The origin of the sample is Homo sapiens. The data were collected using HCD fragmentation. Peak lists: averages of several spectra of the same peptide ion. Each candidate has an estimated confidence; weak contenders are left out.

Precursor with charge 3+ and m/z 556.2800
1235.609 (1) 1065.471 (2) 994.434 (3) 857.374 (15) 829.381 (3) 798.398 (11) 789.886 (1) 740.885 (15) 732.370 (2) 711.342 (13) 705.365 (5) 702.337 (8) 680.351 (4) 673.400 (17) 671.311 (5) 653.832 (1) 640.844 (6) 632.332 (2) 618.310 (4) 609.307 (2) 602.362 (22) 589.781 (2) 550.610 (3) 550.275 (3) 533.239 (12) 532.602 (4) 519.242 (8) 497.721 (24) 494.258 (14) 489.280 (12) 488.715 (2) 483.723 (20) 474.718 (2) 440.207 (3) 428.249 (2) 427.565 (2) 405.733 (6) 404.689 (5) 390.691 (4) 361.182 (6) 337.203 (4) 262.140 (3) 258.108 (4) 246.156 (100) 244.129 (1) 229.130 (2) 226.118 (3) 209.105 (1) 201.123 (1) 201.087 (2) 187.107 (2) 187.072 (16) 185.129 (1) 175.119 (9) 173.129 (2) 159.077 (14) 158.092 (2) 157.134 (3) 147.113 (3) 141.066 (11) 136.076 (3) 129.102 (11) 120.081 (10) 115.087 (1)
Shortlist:
1. ADAEQRGEHALKDAR - high, 99%
Modifications: none; Theoretical neutral mass: 1665.8183 Da; Cleavages seen: 12 of 14; Residues the ladder does not order: Q5-R6, G7-E8
Annotation:
1235.609 (1)(unknown) 1065.471 (2)(b(10)) 994.434 (3)(b(9)) 857.374 (15)(b(8)) 829.381 (3)(a(8)) 798.398 (11)(y(14)^2+) 789.886 (1)(y(14)-NH3^2+) 740.885 (15)(y(13)^2+) 732.370 (2)(y(13)-NH3^2+) 711.342 (13)(b(13)^2+) 705.365 (5)(y(12)^2+) 702.337 (8)(b(13)-H2O^2+) 680.351 (4)(unknown) 673.400 (17)(y(6)) 671.311 (5)(b(6)) 653.832 (1)(b(12)^2+) 640.844 (6)(y(11)^2+) 632.332 (2)(y(11)-NH3^2+) 618.310 (4)(unknown) 609.307 (2)(unknown) 602.362 (22)(y(5)) 589.781 (2)(b(11)^2+) 550.610 (3)(prec-NH3^3+) 550.275 (3)(prec-H2O^3+) 533.239 (12)(b(10)^2+) 532.602 (4)(y(14)^3+) 519.242 (8)(unknown) 497.721 (24)(b(9)^2+) 494.258 (14)(y(13)^3+) 489.280 (12)(y(4)) 488.715 (2)(b(9)-H2O^2+) 483.723 (20)(unknown) 474.718 (2)(unknown) 440.207 (3)(unknown) 428.249 (2)(internal-ALKD) 427.565 (2)(unknown) 405.733 (6)(y(7)^2+) 404.689 (5)(unknown) 390.691 (4)(unknown) 361.182 (6)(y(3)) 337.203 (4)(y(6)^2+) 262.140 (3)(unknown) 258.108 (4)(b(3)) 246.156 (100)(y(2)) 244.129 (1)(internal-KD) 229.130 (2)(y(2)-NH3) 226.118 (3)(unknown) 209.105 (1)(internal-HA) 201.123 (1)(unknown) 201.087 (2)(internal-AE) 187.107 (2)(unknown) 187.072 (16)(b(2)) 185.129 (1)(internal-AL) 175.119 (9)(y(1)) 173.129 (2)(unknown) 159.077 (14)(a(2)) 158.092 (2)(y(1)-NH3) 157.134 (3)(internal-AL-CO) 147.113 (3)(unknown) 141.066 (11)(unknown) 136.076 (3)(unknown) 129.102 (11)(unknown) 120.081 (10)(unknown) 115.087 (1)(unknown)